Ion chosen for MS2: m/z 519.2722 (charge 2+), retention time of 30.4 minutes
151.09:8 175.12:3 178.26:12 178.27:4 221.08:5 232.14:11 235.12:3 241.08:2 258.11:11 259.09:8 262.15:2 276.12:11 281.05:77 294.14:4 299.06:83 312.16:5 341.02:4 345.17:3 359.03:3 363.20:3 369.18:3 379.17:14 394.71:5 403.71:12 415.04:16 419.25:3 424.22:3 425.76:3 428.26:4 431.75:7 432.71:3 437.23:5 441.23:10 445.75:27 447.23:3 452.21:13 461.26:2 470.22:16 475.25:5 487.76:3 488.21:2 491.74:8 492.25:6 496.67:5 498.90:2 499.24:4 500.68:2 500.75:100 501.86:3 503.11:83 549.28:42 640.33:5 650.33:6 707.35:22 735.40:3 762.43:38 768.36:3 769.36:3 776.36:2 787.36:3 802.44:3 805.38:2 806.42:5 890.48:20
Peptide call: GVLQGHAVQE
Assignment confidence: fairly high
Calculated monoisotopic mass: 1036.5302 Da
Precursor error: -0.3 ppm
Species: Bos taurus
Order not shown by the fragments: G1-V2, Q4-V8
Peak labels:
y2-H2O	258.11
y2-NH3	259.09
y2	276.12
y8-NH3^2	432.71
b9-NH3^2	437.23
y8^2	441.23
b9^2	445.75
b8	762.43
y7	768.36
b9	890.48
Apparently also in the isolation window: ETVGTGIM(+15.99)GR (2+, m/z 518.76): y1 175.12, y2 232.14, y3 379.17, y5 549.28, y6 650.33, y7 707.35, b8 805.38, y8 806.42

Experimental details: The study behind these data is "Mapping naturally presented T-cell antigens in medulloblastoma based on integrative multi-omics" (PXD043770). Organism of origin: Homo sapiens. Conditions of this sample: material: brain tumor tissue; clinical group: medulloblastoma; extract: HLA class I immunoprecipitation (W6/32). The peptides were measured without protease digestion. Spectra from Orbitrap Fusion Lumos, fragmentation method CID.